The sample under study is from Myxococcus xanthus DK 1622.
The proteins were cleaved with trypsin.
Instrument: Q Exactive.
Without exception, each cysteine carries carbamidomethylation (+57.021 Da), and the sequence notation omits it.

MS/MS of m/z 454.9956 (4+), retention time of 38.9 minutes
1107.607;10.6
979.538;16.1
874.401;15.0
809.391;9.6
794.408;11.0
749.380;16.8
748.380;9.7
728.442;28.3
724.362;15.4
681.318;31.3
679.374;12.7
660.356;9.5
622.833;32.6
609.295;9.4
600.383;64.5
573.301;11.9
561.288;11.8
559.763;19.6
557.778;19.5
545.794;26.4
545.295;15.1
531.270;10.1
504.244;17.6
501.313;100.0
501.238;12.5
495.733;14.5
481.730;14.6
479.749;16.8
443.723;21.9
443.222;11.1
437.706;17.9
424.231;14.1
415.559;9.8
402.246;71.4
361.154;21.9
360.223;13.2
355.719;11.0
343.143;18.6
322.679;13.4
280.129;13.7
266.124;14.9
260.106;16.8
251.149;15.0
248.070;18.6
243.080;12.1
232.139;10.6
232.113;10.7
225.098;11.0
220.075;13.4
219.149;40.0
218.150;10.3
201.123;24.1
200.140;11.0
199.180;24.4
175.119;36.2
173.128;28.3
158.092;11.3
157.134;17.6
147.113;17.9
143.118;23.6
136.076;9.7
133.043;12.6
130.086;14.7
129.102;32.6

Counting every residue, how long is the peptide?
Residue count: 17.

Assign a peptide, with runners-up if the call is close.
VCSLLHQGGHQVVGLGR 99%

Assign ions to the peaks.
m/z 501.313: y5
m/z 402.246: y4
m/z 600.383: y6
m/z 175.119: y1
m/z 622.833: y12²⁺
m/z 728.442: y7
m/z 545.794: y11-NH3²⁺
m/z 361.154: int(CSL)
m/z 343.143: int(CSL-H2O)
m/z 260.106: b2
m/z 979.538: y10
m/z 679.374: y13²⁺
m/z 133.043: imm C(cam)
m/z 573.301: b5
m/z 158.092: y1-NH3
m/z 232.113: a2
m/z 1107.607: y11
m/z 232.139: y2
m/z 415.559: y12³⁺
m/z 609.295: b11²⁺

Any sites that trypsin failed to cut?
Missed sites: 0.

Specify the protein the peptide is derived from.
dTDP-4-dehydrorhamnose reductase (MXAN_4612, Q1D3J3), residues 16 to 32.

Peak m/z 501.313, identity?
The ion y5 accounts for m/z 501.313: the last 5 residues (VGLGR), charge 1+.

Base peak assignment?
m/z 501.313 = y5; the last 5 residues (VGLGR), charge 1+.